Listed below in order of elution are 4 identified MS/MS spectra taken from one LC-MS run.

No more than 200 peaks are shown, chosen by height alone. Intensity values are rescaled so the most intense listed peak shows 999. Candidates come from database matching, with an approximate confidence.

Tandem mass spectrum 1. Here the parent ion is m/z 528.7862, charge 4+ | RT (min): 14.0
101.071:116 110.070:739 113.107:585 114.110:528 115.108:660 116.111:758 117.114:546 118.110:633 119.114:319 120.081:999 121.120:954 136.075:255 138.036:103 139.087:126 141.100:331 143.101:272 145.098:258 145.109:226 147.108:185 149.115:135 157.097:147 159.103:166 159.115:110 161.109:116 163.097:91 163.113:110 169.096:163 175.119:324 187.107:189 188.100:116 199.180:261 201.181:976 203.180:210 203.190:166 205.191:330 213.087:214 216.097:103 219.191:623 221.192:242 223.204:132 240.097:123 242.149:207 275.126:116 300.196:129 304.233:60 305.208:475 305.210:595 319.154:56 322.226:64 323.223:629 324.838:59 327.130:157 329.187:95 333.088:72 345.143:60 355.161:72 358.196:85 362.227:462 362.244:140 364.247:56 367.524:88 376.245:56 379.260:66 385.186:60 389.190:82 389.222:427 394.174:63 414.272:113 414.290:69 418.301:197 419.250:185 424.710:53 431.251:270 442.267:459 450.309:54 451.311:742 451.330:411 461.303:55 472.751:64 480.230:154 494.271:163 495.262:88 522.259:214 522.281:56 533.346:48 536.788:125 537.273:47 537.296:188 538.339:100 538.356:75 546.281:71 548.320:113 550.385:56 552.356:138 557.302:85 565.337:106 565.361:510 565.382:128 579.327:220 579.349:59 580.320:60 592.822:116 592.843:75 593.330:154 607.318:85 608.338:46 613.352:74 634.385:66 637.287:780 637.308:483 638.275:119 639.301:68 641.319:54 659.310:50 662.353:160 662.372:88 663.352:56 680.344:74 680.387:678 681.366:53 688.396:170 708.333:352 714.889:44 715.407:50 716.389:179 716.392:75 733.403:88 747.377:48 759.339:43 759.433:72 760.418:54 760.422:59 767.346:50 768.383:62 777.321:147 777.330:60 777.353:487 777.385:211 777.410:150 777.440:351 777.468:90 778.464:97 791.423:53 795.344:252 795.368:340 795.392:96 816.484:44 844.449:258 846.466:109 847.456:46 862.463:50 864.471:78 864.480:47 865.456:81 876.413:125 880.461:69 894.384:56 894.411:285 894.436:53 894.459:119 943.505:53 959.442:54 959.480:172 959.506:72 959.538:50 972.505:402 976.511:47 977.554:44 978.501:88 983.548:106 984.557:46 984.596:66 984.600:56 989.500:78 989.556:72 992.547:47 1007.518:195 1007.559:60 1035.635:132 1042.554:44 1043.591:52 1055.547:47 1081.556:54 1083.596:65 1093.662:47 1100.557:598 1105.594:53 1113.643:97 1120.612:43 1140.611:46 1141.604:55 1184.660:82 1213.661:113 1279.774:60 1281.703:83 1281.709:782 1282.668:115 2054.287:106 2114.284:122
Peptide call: [+304.2054]-GC[+57.0215]DASVLIQSPN[+0.9840]NK[+304.2054] - 0.98
Theoretical neutral mass: 2111.1142 Da
Fragment ions:
121.12: reporter ion
637.29: b3+
116.11: reporter ion
451.31: y1+
680.39: y3+
115.11: reporter ion
118.11: reporter ion
305.21: intact tag
113.11: reporter ion
117.11: reporter ion
114.11: reporter ion
565.36: y2+
777.35: b5-H2O+
362.23: b1+
442.27: LIQS internal
389.22: y4++
708.33: b4+
777.44: y4+
795.37: b5+
119.11: reporter ion
522.26: b2+
1007.52: b7+
494.27: a2+
327.13: PN[+0.9840]N internal
876.41: b6-H2O+
101.07: imm Q
846.47: y5-H2O+
662.37: y3-H2O+
864.47: y5+
989.50: b7-H2O+
759.43: y4-H2O+
760.42: y4-NH3+
894.44: b6+
1105.59: y7+
992.55: y6+
847.46: y5-NH3+
1120.61: b8+

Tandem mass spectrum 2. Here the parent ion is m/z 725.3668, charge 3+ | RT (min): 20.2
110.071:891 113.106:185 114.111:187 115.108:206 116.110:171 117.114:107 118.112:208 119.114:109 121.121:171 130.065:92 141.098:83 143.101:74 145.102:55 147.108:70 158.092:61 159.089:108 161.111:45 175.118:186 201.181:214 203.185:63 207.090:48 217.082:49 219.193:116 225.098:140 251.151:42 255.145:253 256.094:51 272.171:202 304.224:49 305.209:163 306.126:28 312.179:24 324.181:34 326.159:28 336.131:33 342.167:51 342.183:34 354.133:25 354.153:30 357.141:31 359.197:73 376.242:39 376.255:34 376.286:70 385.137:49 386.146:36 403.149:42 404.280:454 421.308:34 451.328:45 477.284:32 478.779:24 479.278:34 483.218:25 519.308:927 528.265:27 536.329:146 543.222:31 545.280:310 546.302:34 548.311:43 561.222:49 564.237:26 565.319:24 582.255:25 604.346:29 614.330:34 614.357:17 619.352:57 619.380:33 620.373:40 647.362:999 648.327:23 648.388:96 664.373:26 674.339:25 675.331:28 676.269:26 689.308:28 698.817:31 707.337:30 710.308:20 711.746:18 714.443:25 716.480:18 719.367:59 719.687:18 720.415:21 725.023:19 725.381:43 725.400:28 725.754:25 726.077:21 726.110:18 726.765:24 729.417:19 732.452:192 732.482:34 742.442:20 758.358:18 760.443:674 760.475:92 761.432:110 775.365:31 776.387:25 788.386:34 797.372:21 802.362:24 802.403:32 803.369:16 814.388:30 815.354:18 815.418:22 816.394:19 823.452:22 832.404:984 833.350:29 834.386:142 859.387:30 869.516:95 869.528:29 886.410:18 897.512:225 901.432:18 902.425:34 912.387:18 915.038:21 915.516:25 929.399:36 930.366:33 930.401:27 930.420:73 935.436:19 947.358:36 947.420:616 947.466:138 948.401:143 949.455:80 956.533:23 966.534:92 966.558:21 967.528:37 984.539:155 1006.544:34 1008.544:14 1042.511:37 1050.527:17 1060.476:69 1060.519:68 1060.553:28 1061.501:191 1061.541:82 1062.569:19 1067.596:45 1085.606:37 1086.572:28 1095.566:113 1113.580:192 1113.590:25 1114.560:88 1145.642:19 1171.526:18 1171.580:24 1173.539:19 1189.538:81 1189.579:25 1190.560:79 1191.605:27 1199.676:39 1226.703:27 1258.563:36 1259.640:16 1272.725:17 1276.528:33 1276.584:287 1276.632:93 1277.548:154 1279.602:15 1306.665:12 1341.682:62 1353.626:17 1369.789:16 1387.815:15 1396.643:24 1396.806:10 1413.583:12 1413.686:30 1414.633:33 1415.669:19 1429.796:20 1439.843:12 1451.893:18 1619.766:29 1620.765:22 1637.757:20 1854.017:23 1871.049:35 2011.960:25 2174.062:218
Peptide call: [+304.2054]-VDQLHSEIN[+0.9840]GTEWSPR via the M+1 peak - 0.90
Theoretical neutral mass: 2172.0754 Da
Fragment ions:
647.36: b3+
832.40: y7+
519.31: b2+
110.07: imm H
760.44: b4+
947.42: y8+
404.28: b1+
545.28: y4+
1276.58: y11+
255.15: y2-NH3+
897.51: b5+
118.11: reporter ion
115.11: reporter ion
272.17: y2+
1113.58: b7+
732.45: a4+
114.11: reporter ion
175.12: y1+
113.11: reporter ion
121.12: reporter ion
116.11: reporter ion
305.21: intact tag
984.54: b6+
225.10: HS internal
1095.57: b7-H2O+
119.11: reporter ion
159.09: imm W
117.11: reporter ion
869.52: a5+
966.53: b6-H2O+
1189.54: y10+
359.20: y3+
376.29: a1+
1060.52: y9+
1341.68: b9+
158.09: y1-NH3+
719.37: precursor-NH3+++
217.08: SE internal
251.15: LH internal
1042.51: y9-H2O+
929.40: y8-H2O+
1258.56: y11-H2O+
342.18: y3-NH3+
619.38: a3+
775.37: y6+
698.82: y12-NH3++
814.39: y7-H2O+
930.40: y8-H2O+ isotope
528.27: y4-NH3+
1637.76: y14-NH3+
742.44: b4-H2O+
758.36: y6-NH3+
815.35: y7-NH3+
1171.53: y10-H2O+

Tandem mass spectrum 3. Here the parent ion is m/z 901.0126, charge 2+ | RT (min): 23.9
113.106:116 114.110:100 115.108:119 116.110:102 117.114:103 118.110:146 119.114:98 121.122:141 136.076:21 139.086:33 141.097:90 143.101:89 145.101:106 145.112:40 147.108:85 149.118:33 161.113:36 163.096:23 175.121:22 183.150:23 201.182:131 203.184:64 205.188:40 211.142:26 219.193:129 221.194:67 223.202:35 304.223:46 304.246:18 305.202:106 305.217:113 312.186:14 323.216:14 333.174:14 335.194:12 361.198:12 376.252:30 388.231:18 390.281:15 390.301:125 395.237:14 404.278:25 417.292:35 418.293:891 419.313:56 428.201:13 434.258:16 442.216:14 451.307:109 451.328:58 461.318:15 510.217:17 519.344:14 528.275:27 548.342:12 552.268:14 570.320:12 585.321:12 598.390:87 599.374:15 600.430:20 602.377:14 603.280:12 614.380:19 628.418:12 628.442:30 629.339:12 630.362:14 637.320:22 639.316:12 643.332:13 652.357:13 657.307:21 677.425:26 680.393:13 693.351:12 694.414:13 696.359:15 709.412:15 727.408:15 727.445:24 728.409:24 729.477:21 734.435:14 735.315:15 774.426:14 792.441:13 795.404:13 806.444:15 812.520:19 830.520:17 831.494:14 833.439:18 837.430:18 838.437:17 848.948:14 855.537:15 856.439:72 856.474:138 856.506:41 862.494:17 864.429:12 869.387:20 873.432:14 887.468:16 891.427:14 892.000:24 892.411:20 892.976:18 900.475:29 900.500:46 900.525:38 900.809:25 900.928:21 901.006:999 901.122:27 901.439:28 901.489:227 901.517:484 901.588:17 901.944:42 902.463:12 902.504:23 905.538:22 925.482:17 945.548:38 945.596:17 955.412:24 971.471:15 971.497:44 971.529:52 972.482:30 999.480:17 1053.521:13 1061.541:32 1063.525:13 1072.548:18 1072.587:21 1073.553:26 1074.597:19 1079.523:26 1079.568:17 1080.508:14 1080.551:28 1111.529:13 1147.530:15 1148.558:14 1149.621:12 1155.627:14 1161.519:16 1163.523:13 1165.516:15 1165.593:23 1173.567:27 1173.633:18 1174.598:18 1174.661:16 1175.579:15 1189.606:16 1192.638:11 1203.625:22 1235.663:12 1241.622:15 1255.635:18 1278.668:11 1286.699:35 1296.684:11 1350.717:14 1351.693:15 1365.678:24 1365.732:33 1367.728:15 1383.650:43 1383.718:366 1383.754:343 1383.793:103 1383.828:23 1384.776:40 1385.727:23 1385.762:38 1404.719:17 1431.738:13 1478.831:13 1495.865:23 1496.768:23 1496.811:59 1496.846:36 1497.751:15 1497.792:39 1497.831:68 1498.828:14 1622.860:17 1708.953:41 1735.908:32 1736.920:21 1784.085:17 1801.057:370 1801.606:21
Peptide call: [+304.2054]-LPLTTN[+0.9840]EEFK[+304.2054] - 0.99
Theoretical neutral mass: 1800.0130 Da
Fragment ions:
901.01: precursor++
418.29: b1+
1383.72: y9+
118.11: reporter ion
121.12: reporter ion
856.47: y4+
390.30: a1+
115.11: reporter ion
113.11: reporter ion
117.11: reporter ion
116.11: reporter ion
114.11: reporter ion
119.11: reporter ion
598.39: y2+
971.50: y5+
945.55: b6+
1286.70: y8+
1365.73: y9-H2O+
628.44: b3+
892.00: precursor-H2O++
1203.63: b8+
729.48: b4+
657.31: PLTTN[+0.9840]E internal
600.43: a3+
1074.60: b7+
812.52: b5-H2O+
1072.55: y6+
830.52: b5+
709.41: y3-H2O+
1350.72: b9+

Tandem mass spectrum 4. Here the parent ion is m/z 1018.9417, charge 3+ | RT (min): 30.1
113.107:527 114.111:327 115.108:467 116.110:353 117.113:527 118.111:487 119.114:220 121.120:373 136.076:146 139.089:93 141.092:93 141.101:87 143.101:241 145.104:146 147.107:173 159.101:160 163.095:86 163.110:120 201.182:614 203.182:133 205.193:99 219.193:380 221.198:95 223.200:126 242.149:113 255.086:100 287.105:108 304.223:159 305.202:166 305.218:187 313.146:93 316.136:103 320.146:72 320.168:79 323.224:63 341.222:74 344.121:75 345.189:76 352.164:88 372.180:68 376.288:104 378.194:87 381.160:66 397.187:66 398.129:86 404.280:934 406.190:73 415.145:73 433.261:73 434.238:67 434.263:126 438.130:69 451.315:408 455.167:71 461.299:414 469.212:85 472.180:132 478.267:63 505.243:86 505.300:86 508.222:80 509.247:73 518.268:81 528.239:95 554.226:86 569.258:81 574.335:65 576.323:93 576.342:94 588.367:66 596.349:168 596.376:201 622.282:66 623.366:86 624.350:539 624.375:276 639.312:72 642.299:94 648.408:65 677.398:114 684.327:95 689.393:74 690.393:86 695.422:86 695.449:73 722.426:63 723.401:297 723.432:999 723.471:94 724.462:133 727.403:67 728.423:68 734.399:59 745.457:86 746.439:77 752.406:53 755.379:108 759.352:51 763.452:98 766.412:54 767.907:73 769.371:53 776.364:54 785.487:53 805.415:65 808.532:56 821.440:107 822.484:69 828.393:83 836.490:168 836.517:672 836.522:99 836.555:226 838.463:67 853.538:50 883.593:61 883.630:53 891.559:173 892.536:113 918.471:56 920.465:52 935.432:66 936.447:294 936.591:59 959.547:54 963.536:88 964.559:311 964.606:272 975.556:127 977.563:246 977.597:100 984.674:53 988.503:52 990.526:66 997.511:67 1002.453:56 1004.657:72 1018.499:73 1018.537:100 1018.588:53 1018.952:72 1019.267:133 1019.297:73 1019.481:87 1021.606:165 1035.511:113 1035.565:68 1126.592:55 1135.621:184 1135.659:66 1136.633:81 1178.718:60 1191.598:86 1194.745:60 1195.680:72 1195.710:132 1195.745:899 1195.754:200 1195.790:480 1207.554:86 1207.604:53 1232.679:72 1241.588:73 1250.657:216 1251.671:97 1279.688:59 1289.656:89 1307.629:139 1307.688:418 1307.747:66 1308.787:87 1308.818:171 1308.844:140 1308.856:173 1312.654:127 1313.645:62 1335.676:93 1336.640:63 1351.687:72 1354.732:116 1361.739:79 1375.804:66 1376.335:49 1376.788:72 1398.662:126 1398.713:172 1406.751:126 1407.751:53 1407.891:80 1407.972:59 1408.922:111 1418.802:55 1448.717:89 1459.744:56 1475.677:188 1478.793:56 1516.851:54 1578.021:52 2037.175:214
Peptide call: [+304.2054]-VGYVIQGNN[+0.9840]GVAGIVLPNTK[+304.2054]K[+304.2054] - 0.95
Theoretical neutral mass: 3053.8005 Da
Fragment ions:
723.43: b4+
404.28: b1+
836.52: b5+
113.11: reporter ion
117.11: reporter ion
118.11: reporter ion
115.11: reporter ion
1307.69: b10+
461.30: b2+
451.32: y1+
121.12: reporter ion
116.11: reporter ion
114.11: reporter ion
964.56: b6+
624.38: b3+
119.11: reporter ion
1250.66: b9+
596.38: a3+
1195.75: y5+
1135.62: b8+
1021.61: b7+
136.08: imm Y
1308.84: y6+
1406.75: b11+
242.15: AGI internal
376.29: a1+
1251.67: b9+ isotope
1289.66: b10-H2O+
1136.63: b8+ isotope
1407.89: y7+
344.12: GNN[+0.9840]G internal
695.45: y7-H2O++
1178.72: y5-NH3+
1279.69: a10+
883.63: y2+
1407.75: b11+ isotope
984.67: y3+
1578.02: y9+

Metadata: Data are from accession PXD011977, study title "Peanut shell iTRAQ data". Sample species: Arachis hypogaea. The protein sample was treated with trypsin for digestion. Instrument: TripleTOF 5600.